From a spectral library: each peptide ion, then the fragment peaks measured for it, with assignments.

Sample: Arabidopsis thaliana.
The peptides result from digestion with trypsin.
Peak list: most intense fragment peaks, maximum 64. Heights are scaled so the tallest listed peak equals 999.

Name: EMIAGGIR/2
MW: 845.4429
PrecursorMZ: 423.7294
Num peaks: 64
60.045 26
69.071 30
70.066 190
71.086 33
72.081 471
74.061 37
84.045 52 immonium E-H2O
84.081 141
85.011 83
86.097 999 immonium L/I
92.017 131
102.055 59 a1
110.072 106
120.081 92
129.102 190
130.086 37
136.076 102
147.113 83
157.134 68 internal IA-CO
158.093 36 y1-NH3
160.043 70
167.081 126
168.102 28
173.129 56
175.119 162 y1
175.976 28
176.020 71
178.053 73
185.092 138
185.129 48 internal IA
194.031 33
201.124 52
210.025 263
211.009 59
212.021 163
212.039 34
222.643 26
223.108 30
226.119 30
233.096 201 a2
243.080 30 b2-H2O
252.008 53
252.035 59
261.090 114 b2
270.017 34
288.202 32 y2
304.112 72
325.186 35
328.168 46
334.120 26
345.225 42 y3
356.163 91 b3-H2O
374.211 45
375.234 95
385.217 60 y4-NH3
393.159 74
402.246 267 y4
414.667 30
473.283 435 y5
522.304 38
533.302 41
534.796 28
586.369 181 y6
632.371 34
How sure: near certain

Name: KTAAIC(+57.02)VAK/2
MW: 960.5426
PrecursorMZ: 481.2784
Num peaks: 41
68.425 21
70.066 32
72.081 76 immonium V
74.061 68 immonium T
84.045 36
84.081 756 immonium K-NH3
85.011 22
86.097 82 immonium L/I
101.108 63 a1
102.055 30
110.071 56
129.102 999 y1-H2O
130.086 79 y1-NH3
136.076 37
137.071 21
147.113 200 y1
151.086 35
183.996 21
185.129 36
186.124 128
195.113 31
213.124 23 b2-NH3
218.149 48 y2
222.287 31
230.149 42 b2
248.160 62
317.220 24 y3
347.226 28
409.710 39
419.196 25
429.197 30
472.050 22
472.277 38 precursor-H2O^2+
531.349 35
646.371 34
661.371 27 y6
727.188 29
732.410 132 y7
775.420 77
815.436 47 b8
833.453 147 y8
How sure: near certain

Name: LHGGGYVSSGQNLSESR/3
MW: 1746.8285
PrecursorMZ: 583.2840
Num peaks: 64
129.093 97
129.102 999
130.065 216
130.086 99
134.993 150
136.075 319 immonium Y
141.102 108
147.112 215
159.077 120
159.091 124
166.061 171
175.119 338 y1
176.020 207
178.053 905
179.037 109
185.164 217
186.087 143
194.030 141
200.139 179
201.123 137
207.113 97
210.024 776
211.009 327
212.041 138
220.108 110
221.129 165
226.117 109
232.139 162
237.134 426
245.125 118 y2-NH3
248.160 133
249.122 117
251.149 218 b2
262.151 304 y2
272.171 103
308.171 373 b3
332.191 105
336.040 371
345.212 148
391.192 96 y3
425.031 199
478.223 784 y4
557.278 132 a6
575.284 146
585.277 528 b6
591.306 375 y5
638.385 328
656.345 118 a7
684.347 418 b7
688.318 113 y6-NH3
705.355 505 y6
771.373 117 b8
786.404 102
833.409 94 y7
835.392 120
858.455 350
890.429 234 y8
906.430 238
918.459 119
929.492 335
935.429 209
936.492 97
977.483 155
1013.514 149
How sure: near certain

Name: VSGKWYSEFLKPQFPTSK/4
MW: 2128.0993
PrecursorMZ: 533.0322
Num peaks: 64
147.113 105 y1
157.133 51
159.091 80 immonium W
159.112 153 a2
167.055 36
169.096 45 b2-H2O
178.053 39
186.123 198 internal GK
187.107 86 b2
189.086 40 internal TS
210.024 73
216.134 54 a3
217.081 61 internal SE
221.082 38
225.042 50
226.118 90 b3-H2O
233.164 40
234.143 151 y2
239.094 127
242.186 70 internal LK
273.155 102 internal SGK
299.062 46
305.127 39
322.153 79 internal WY-CO
350.147 53 internal WY
364.149 112 internal SEF
372.198 54
373.186 72 internal PQF
402.716 115 y7^2+
414.233 44 y4-H2O
432.244 297 y4
441.224 44
459.233 168 internal SGKW
466.762 80 y8^2+
501.282 34 internal KPQF
579.313 189 y5
594.297 65
596.836 101 y10^2+
622.291 100
625.359 37
629.328 88 y15^3+
640.307 33
648.343 34 y16^3+
661.357 39 y11^2+
671.347 32
677.351 205 y17^3+
678.364 39
704.879 135 y12^2+
707.368 53 y6
709.334 38
721.362 34 b6
727.373 53
728.373 64
786.408 220 y13^2+
804.422 999 y7
838.374 77
841.459 37
879.447 206 y14^2+
898.417 34
932.514 117 y8
985.438 66
1045.606 77 y9
1098.520 50
1192.664 33 y10
How sure: near certain

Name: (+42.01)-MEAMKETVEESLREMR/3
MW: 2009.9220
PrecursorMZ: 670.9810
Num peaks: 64
146.063 348 a1
147.112 64
159.091 92
160.042 76
173.128 74 internal TV-CO
174.058 456 b1
175.118 277 y1
176.019 61
178.053 415
183.148 89
187.105 54
201.085 114 internal EA
201.123 100 internal TV
210.024 569
211.144 66
212.040 74
229.117 62 internal VE
239.112 54
251.121 55
260.140 108 internal MK
279.116 56
288.201 82
303.100 752 b2
306.158 521 y2
374.137 711 b3
381.889 73
382.891 91
396.211 140 y6^2+
411.886 71
412.890 100
418.840 56
460.733 162 y7^2+
497.248 71
502.924 68
516.280 80
517.968 55
540.937 54
546.604 80 y13^3+
547.284 63
570.282 221 y14^3+
607.293 249
613.296 197 y15^3+
613.623 121
625.314 227 y10^2+
629.366 95
656.972 77
664.973 185 precursor-H2O^3+
680.825 104 y11-H2O^2+
689.834 575 y11^2+
745.356 79
753.880 999 y12^2+
776.431 70
779.398 76
816.493 63
819.400 758 y13^2+
853.387 84 b14^2+
854.920 514 y14^2+
863.477 75
910.419 56
910.931 96 y15-NH3^2+
919.437 303 y15^2+
965.469 152
1032.479 69 y8-NH3
1064.542 67
How sure: near certain